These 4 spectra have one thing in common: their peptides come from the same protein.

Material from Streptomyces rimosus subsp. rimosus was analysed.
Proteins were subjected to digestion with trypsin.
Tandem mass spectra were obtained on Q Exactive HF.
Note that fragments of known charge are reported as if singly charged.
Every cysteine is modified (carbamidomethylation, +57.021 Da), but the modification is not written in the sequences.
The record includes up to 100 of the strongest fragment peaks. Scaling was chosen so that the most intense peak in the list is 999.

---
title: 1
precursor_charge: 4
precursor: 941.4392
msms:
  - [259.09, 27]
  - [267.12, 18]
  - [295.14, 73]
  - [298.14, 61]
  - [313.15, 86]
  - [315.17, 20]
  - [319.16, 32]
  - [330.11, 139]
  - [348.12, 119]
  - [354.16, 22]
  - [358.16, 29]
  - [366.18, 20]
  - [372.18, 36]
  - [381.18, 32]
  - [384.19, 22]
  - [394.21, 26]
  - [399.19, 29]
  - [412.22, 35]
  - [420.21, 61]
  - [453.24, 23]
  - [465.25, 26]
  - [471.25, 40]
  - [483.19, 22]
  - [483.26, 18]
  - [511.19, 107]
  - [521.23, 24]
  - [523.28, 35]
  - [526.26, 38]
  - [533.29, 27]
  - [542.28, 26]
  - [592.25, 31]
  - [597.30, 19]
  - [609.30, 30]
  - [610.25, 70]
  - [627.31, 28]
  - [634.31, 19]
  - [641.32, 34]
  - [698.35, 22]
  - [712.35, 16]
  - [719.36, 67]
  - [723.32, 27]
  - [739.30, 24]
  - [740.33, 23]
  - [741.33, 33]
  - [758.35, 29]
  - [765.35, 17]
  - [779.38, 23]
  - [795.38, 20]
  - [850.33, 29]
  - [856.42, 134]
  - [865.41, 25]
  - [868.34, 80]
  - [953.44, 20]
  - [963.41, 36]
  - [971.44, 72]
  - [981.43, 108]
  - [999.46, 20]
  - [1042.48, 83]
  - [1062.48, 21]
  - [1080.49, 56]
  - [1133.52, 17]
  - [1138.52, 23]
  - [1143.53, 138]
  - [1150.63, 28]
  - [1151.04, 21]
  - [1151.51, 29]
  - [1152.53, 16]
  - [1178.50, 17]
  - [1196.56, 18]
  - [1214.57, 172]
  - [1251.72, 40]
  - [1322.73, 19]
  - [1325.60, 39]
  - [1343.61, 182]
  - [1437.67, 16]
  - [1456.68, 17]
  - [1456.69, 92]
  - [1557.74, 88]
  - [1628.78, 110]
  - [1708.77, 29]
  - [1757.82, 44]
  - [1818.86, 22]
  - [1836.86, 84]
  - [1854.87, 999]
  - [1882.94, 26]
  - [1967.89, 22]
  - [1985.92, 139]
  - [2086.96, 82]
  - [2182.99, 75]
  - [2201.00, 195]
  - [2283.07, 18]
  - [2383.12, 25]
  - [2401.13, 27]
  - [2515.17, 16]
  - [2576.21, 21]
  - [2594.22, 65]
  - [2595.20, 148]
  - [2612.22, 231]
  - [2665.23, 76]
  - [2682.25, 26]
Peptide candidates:
- DTMYVEELVAPNTVNTMPEATLEATADHGEITGDK (confidence 99%)
Fragment assignments:
319.16 → y3
420.21 → y4
533.29 → y5
719.36 → y7
856.42 → y8
971.44 → y9
1042.48 → y10
1143.53 → y11
1214.57 → y12
1343.61 → y13
1456.69 → y14
1557.74 → y15
779.38 → y15++
1628.78 → y16
1757.82 → y17
1854.87 → y18
1985.92 → y19
2086.96 → y20
2201.00 → y21
2401.13 → y23
2515.17 → y24
2612.22 → y25
348.12 → b3
511.19 → b4
610.25 → b5
739.30 → b6
868.34 → b7
981.43 → b8
1080.49 → b9
1196.56 → y12-H2O
1325.60 → y13-H2O
1836.86 → y18-H2O
1967.89 → y19-H2O
2182.99 → y21-H2O
2383.12 → y23-H2O
2594.22 → y25-H2O
2595.20 → y25-NH3
2665.23 → y26-H2O
330.11 → b3-H2O
850.33 → b7-H2O
963.41 → b8-H2O
1062.48 → b9-H2O
1133.52 → b10-H2O
483.19 → a4
259.09 → int EE
295.14 → int PNT-H2O
298.14 → int PEA
313.15 → int PNT
315.17 → int NTV
354.16 → int EEL-H2O
358.16 → int VEE
372.18 → int EEL
384.19 → int APNT
399.19 → int PEAT
412.22 → int PNTV
471.25 → int VEEL
521.23 → int YVEE
526.26 → int PNTVN
627.31 → int PNTVNT

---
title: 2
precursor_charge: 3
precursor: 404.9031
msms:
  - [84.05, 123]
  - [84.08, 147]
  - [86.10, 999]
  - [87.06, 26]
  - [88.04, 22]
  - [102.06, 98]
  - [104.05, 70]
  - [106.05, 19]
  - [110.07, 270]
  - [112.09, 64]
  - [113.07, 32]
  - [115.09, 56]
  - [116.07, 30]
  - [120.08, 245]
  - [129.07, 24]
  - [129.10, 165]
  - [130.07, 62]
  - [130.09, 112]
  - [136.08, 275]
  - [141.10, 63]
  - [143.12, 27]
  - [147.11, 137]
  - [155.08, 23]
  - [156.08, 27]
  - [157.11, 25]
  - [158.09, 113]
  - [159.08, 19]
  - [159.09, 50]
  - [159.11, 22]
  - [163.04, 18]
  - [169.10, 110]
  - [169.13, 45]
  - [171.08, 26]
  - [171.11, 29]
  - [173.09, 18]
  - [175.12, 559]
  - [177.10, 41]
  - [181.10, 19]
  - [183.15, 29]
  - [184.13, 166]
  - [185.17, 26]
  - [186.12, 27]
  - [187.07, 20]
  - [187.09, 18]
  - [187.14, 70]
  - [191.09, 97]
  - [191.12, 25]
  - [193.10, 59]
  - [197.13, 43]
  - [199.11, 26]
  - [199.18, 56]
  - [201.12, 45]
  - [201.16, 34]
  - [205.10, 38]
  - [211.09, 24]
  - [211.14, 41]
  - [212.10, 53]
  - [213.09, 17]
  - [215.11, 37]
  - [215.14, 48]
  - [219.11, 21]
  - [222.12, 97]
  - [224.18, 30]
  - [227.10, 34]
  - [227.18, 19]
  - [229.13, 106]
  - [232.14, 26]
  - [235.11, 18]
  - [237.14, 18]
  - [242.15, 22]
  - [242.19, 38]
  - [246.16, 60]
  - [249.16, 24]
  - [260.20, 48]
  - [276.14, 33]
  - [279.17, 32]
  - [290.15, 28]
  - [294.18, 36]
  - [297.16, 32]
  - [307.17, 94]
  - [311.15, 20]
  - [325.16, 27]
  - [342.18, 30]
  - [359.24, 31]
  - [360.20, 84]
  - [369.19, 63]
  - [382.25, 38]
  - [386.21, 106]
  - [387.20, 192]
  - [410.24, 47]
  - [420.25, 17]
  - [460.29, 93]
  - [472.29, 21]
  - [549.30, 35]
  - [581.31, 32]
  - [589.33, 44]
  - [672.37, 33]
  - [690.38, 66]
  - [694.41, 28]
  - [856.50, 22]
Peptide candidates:
- AGLPAITETIAR (confidence 99%)
Fragment assignments:
175.12 → y1
246.16 → y2
359.24 → y3
460.29 → y4
589.33 → y5
690.38 → y6
129.07 → b2
242.15 → b3
410.24 → b5
157.11 → y1-H2O
158.09 → y1-NH3
229.13 → y2-NH3
672.37 → y6-H2O
856.50 → y8-H2O
382.25 → a5
84.05 → E-H2O immonium
86.10 → L/I immonium
102.06 → E immonium
112.09 → R-NH3 immonium

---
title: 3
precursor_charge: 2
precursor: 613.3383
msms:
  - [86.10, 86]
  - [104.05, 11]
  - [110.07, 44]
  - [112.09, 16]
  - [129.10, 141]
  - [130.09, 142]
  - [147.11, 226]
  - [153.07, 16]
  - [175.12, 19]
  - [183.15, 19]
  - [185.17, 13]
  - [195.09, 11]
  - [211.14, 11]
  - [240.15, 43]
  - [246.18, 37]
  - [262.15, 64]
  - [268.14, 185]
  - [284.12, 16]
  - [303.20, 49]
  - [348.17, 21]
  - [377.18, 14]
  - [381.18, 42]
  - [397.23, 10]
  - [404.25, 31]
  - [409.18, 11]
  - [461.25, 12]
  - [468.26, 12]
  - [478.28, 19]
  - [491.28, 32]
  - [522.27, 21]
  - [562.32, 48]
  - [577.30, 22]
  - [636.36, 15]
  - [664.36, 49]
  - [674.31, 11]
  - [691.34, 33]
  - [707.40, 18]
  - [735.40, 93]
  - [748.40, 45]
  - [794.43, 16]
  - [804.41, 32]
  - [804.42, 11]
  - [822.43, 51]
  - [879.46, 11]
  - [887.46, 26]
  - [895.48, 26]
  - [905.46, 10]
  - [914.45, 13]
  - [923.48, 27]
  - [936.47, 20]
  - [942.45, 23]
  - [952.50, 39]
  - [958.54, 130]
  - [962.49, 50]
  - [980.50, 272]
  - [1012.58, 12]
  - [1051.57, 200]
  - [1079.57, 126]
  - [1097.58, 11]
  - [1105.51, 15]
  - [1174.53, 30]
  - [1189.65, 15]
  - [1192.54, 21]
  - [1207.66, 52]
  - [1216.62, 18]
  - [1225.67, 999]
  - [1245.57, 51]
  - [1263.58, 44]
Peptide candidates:
- (-17.03)-QRPLWASTGVK (confidence 99%)
Fragment assignments:
147.11 → y1
246.18 → y2
303.20 → y3
404.25 → y4
491.28 → y5
562.32 → y6
748.40 → y7
958.54 → y9
268.14 → b2
478.28 → b4
664.36 → b5
735.40 → b6
822.43 → b7
923.48 → b8
980.50 → b9
1079.57 → b10
129.10 → y1-H2O
130.09 → y1-NH3
348.17 → b3-NH3
461.25 → b4-NH3
804.41 → b7-H2O
905.46 → b8-H2O
962.49 → b9-H2O
240.15 → a2
636.36 → a5
707.40 → a6
794.43 → a7
895.48 → a8
952.50 → a9
1051.57 → a10
1225.67 → prec
183.15 → int PL-CO
211.14 → int PL
397.23 → int PLW
468.26 → int PLWA
86.10 → L/I immonium
112.09 → R-NH3 immonium

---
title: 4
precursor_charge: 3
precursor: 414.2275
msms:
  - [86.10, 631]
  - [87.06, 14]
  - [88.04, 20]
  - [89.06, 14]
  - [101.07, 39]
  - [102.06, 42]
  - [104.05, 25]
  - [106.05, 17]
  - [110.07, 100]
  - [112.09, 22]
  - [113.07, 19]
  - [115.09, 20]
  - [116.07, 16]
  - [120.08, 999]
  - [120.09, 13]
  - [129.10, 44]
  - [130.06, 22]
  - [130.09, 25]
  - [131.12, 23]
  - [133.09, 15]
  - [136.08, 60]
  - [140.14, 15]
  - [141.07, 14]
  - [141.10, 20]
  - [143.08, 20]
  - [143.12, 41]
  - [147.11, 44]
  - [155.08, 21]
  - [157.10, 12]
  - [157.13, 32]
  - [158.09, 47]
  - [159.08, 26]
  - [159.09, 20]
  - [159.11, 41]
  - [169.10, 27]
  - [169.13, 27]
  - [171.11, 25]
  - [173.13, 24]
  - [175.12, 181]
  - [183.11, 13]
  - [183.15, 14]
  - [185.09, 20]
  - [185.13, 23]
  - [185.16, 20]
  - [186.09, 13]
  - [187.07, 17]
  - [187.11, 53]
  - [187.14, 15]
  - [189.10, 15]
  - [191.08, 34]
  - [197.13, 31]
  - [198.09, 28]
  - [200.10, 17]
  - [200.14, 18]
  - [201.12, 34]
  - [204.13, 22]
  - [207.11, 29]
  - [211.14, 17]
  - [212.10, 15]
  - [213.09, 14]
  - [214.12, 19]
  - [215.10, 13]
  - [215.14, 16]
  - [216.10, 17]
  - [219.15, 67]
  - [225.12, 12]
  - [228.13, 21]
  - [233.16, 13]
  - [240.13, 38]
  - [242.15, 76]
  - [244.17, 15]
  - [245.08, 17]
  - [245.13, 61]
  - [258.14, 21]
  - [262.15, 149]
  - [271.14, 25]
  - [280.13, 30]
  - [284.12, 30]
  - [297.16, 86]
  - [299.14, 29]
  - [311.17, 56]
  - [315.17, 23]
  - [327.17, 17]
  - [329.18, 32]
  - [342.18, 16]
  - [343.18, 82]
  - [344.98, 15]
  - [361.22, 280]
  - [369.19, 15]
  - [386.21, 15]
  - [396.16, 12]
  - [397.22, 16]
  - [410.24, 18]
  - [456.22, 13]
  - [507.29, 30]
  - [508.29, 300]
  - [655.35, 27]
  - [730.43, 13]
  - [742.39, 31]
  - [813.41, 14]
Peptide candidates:
- IQSVASFFVSR (confidence 99%)
Fragment assignments:
175.12 → y1
262.15 → y2
361.22 → y3
508.29 → y4
655.35 → y5
742.39 → y6
813.41 → y7
242.15 → b2
329.18 → b3
158.09 → y1-NH3
245.13 → y2-NH3
225.12 → b2-NH3
311.17 → b3-H2O
410.24 → b4-H2O
141.07 → int AS-H2O
143.12 → int VA-CO
159.08 → int AS
159.11 → int SV-CO
169.10 → int SV-H2O
171.11 → int VA
187.11 → int SV
198.09 → int QS-H2O
216.10 → int QS
240.13 → int SVA-H2O
258.14 → int SVA
297.16 → int QSV-H2O
315.17 → int QSV
86.10 → L/I immonium
101.07 → Q immonium
112.09 → R-NH3 immonium
120.08 → F immonium

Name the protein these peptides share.
Transaldolase (tal2, A0ABY3ZE15).

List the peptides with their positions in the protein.
AGLPAITETIAR (146-157), IQSVASFFVSR (196-206), QRPLWASTGVK (262-272), DTMYVEELVAPNTVNTMPEATLEATADHGEITGDK (278-312).

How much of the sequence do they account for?
69/372 residues (19%).